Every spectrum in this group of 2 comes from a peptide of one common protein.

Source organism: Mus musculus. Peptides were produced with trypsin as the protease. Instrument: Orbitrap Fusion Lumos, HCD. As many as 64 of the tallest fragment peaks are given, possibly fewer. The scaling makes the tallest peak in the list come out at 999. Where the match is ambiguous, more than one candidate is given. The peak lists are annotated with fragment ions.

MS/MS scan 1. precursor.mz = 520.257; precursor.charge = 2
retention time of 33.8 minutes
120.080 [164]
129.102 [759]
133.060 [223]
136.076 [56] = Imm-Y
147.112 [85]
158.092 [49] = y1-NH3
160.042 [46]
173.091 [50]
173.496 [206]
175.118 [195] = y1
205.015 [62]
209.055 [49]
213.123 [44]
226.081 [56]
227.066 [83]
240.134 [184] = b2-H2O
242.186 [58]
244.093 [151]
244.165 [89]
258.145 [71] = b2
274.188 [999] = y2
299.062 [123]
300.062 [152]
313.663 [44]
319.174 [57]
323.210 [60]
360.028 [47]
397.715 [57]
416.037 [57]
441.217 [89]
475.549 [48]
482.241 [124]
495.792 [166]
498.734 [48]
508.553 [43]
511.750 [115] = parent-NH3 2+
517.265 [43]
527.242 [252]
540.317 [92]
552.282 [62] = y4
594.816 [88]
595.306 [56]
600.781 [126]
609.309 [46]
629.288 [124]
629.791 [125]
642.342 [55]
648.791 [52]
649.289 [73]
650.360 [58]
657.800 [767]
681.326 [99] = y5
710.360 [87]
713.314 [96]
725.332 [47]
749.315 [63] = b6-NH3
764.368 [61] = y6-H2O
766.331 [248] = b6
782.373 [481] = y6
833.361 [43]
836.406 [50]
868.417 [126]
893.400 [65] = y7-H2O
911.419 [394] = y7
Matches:
1. KETEYDVR (99%)

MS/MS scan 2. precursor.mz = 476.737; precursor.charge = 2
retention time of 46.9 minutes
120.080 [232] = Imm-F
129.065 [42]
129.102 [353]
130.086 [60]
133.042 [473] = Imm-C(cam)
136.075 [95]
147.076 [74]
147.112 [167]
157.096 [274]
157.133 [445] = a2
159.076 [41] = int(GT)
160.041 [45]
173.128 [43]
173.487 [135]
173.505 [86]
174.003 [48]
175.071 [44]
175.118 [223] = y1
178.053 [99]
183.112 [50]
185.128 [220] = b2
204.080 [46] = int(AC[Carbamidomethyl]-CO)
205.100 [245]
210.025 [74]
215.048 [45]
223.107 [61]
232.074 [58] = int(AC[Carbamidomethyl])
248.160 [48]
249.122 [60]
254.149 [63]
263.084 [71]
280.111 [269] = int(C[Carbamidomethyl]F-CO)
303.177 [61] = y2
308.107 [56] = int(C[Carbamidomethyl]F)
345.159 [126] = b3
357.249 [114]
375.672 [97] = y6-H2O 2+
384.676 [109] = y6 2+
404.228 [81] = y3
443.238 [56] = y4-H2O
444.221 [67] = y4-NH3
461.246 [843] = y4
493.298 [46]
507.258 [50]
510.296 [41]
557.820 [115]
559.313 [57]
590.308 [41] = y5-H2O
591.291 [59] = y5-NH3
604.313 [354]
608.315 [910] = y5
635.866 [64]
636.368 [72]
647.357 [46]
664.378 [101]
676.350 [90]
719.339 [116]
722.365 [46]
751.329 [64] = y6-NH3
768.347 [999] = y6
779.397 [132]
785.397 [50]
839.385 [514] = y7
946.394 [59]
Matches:
1. LAC[Carbamidomethyl]FGTQR (99%)

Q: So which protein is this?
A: Arginase-1 (Arg1, Q61176).

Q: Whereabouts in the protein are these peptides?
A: KETEYDVR (41-48), LACFGTQR (301-308).

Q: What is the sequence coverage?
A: The peptides cover 16 of the 323 residues, i.e. 5%.